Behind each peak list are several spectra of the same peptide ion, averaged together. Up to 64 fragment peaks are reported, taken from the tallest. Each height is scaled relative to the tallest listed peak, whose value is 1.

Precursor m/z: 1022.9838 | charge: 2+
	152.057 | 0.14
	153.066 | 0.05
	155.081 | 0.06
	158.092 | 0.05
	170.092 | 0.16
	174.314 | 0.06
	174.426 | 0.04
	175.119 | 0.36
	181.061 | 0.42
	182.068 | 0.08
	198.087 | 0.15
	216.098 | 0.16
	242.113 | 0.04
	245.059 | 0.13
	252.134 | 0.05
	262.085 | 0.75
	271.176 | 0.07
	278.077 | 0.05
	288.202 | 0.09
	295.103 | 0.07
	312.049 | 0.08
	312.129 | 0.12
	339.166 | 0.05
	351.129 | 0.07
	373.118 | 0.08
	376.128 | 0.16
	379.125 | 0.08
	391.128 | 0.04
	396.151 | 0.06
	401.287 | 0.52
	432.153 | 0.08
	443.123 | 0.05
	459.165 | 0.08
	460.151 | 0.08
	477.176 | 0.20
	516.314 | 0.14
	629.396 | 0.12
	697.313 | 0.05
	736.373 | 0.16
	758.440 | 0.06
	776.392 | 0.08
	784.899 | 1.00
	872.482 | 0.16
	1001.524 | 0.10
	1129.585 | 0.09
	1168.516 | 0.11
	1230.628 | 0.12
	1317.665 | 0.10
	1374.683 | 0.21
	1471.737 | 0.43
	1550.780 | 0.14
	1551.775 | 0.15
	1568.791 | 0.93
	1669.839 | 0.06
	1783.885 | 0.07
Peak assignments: 175.119 -> y1, 288.202 -> y2, 401.287 -> y3, 516.314 -> y4, 629.396 -> y5, 758.440 -> y6, 872.482 -> y7, 1001.524 -> y8, 1129.585 -> y9, 1230.628 -> y10, 1317.665 -> y11, 1374.683 -> y12, 1471.737 -> y13, 736.373 -> y13^2, 1568.791 -> y14, 784.899 -> y14^2, 1669.839 -> y15, 1783.885 -> y16, 262.085 -> b2, 376.128 -> b3, 477.176 -> b4, 158.092 -> y1-NH3, 271.176 -> y2-NH3, 1550.780 -> y14-H2O, 1551.775 -> y14-NH3, 776.392 -> y14-NH3^2, 198.087 -> b2-CH4SO, 245.059 -> b2-NH3, 312.129 -> b3-CH4SO, 459.165 -> b4-H2O, 460.151 -> b4-NH3, 155.081 -> internal PG, 216.098 -> internal NT, 242.113 -> internal PGS, 252.134 -> internal PPG, 339.166 -> internal PPGS
Call: NM(ox)NTPPGSTQENEIDLLR (99%)
Mods: oxidation on M2
Taxon: Escherichia coli

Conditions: Derived from Escherichia coli. Fragmentation by HCD.